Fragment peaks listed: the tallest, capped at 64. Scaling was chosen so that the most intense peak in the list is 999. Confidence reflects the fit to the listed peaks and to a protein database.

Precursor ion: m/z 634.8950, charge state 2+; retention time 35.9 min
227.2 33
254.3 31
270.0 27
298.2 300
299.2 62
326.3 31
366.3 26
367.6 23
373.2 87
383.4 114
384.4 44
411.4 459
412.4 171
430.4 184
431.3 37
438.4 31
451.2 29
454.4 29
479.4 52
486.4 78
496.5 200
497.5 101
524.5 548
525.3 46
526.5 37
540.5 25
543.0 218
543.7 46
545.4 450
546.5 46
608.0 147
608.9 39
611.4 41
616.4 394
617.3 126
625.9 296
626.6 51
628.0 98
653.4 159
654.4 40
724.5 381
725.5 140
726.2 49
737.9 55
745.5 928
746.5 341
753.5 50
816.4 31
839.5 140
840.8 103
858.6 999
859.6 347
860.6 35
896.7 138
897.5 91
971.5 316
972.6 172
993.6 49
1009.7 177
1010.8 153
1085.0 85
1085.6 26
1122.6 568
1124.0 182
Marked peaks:
* 858.6 = y8+
* 745.5 = y7+
* 1122.6 = b11+
* 524.5 = b5+
* 411.4 = b4+
* 545.4 = y5+
* 616.4 = y6+
* 724.5 = b7+
* 859.6 = y8+ isotope
* 746.5 = y7+ isotope
* 971.5 = y9+
* 298.2 = b3+
* 625.9 = precursor-H2O++
* 543.0 = y10++
* 496.5 = a5+
* 430.4 = y4+
* 1009.7 = b10+
* 972.6 = y9+ isotope
* 653.4 = b6+
* 725.5 = b7+ isotope
* 839.5 = b8+
* 896.7 = b9+
* 617.3 = y6+ isotope
* 383.4 = a4+
* 373.2 = y7++ or y3+
* 486.4 = y9++
* 546.5 = y5+ isotope
* 525.3 = b5+ isotope
* 654.4 = b6+ isotope
* 431.3 = y4+ isotope
Sequences that fit:
- ALLLLEAN(+0.98)GLIK (confidence 99%)
Formula: C59H105N13O17; Calculated mass: 1267.7751 Da; Error: +0.2 ppm; Bond coverage: 10 of 11; Observed mass: 1267.775 Da; Stretches of unproven order: A1-L2

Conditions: Species of origin: Eubacterium limosum. Anaerobic cultures harvested at OD600 0.45; cryogrinding, RIPA and urea/thiourea lysis, TCA precipitation, trypsin digestion; 2D LC (high-pH C18, 8 fractions, then low-pH C18) on Orbitrap Fusion with CID/ETD ion-trap MS2. Sample conditions: strain: ATCC 8486; material: cells; medium: defined medium with 50 mM proline betaine; treatment: growth substrate proline betaine. The proteins had been digested by trypsin. For these measurements the instrument was Orbitrap Fusion. Expect fragment mass errors of up to 0.5 m/z.